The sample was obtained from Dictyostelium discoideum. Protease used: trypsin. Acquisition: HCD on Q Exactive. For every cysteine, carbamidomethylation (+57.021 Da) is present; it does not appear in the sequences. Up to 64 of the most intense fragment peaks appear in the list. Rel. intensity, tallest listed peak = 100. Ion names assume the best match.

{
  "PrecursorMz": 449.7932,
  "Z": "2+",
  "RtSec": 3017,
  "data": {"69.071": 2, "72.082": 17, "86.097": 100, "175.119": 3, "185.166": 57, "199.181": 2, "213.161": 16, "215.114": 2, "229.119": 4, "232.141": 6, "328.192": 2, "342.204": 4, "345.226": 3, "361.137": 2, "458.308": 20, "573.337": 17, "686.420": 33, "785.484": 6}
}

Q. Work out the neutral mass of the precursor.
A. 897.572 Da, from (m/z − 1.00728) × 2.

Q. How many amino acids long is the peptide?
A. 8 amino acid residues.

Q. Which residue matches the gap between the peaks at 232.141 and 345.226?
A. The separation is 113.085, consistent with leucine or isoleucine (L/I) at residue mass 113.084.

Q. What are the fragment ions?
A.
175.12: y1
232.14: y2
345.23: y3
458.31: y4
573.34: y5
686.42: y6
785.48: y7
213.16: b2
215.11: y2-NH3
185.17: a2
229.12: internal ID
342.20: internal IDL
72.08: immonium V
86.10: immonium L/I

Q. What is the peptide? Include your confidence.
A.
1. IVIDLIGR - 99%

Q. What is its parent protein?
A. Small ribosomal subunit protein uS8 (rps15a, P46793), residues 61 to 68.

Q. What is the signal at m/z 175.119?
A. m/z 175.119 is labelled y1, which refers to the last residue (R), charge 1+.

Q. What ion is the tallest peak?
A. Assignment for m/z 86.097: immonium L/I, i.e. the immonium ion of leucine or isoleucine.

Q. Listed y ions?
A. y1, y2, y3, y4, y5, y6 and y7.